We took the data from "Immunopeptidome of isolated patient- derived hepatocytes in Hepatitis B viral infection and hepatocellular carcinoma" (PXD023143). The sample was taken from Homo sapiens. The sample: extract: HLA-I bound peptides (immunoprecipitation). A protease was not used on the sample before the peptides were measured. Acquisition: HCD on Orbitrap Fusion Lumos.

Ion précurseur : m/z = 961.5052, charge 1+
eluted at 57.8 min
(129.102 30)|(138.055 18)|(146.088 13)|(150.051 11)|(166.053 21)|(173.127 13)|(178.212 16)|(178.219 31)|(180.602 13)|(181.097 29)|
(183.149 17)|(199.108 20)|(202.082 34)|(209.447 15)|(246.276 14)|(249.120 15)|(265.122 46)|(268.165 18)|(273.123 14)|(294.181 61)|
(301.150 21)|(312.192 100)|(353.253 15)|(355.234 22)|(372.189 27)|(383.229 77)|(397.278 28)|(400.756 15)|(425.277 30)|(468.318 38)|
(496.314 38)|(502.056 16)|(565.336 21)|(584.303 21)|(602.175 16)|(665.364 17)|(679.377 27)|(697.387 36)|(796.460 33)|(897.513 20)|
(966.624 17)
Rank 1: LPTLASNVM(ox) [0.99]
Modified residues: oxidation on M9
Calculated mass: 960.4950 Da
Explained intensity: 54%
Bond coverage: 5 of 8
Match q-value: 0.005
Observed mass: 960.498 Da
Peaks accounted for:
(129.102 30) unknown|(138.055 18) unknown|(146.088 13) unknown|(150.051 11) unknown|(166.053 21) y1|(173.127 13) unknown|(178.212 16) unknown|(178.219 31) unknown|(180.602 13) unknown|(181.097 29) unknown|
(183.149 17) a2|(199.108 20) unknown|(202.082 34) unknown|(209.447 15) unknown|(246.276 14) unknown|(249.120 15) unknown|(265.122 46) y2|(268.165 18) unknown|(273.123 14) unknown|(294.181 61) unknown|
(301.150 21) internal-SNV|(312.192 100) b3|(353.253 15) unknown|(355.234 22) unknown|(372.189 27) internal-ASNV|(383.229 77) internal-PTLA|(397.278 28) a4|(400.756 15) unknown|(425.277 30) b4|(468.318 38) a5|
(496.314 38) b5|(502.056 16) unknown|(565.336 21) b6-H2O|(584.303 21) internal-PTLASN|(602.175 16) unknown|(665.364 17) unknown|(679.377 27) b7-H2O|(697.387 36) b7|(796.460 33) b8|(897.513 20) unknown|
(966.624 17) unknown